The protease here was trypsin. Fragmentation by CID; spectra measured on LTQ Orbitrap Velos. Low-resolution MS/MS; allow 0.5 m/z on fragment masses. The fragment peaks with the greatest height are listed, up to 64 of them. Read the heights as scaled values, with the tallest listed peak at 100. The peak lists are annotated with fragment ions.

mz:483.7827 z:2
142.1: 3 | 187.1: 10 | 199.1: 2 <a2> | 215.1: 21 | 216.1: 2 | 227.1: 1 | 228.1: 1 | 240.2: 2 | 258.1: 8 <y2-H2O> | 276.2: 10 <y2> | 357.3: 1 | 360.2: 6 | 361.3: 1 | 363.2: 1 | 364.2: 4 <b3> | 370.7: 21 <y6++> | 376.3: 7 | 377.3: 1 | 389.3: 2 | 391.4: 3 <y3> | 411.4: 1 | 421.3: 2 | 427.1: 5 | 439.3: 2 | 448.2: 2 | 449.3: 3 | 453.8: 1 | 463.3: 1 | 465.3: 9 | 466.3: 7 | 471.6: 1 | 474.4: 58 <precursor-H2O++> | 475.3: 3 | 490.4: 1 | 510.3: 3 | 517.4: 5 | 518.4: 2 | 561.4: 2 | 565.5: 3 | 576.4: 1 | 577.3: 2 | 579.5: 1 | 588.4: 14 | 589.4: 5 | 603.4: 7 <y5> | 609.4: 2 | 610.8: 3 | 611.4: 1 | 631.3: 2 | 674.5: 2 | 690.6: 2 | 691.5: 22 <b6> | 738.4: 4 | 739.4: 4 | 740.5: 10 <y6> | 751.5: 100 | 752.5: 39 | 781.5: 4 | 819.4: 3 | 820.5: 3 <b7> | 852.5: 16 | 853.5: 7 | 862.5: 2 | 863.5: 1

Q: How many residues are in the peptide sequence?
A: It has 8 residues.

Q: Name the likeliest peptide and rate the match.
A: LIHLVDEK 99%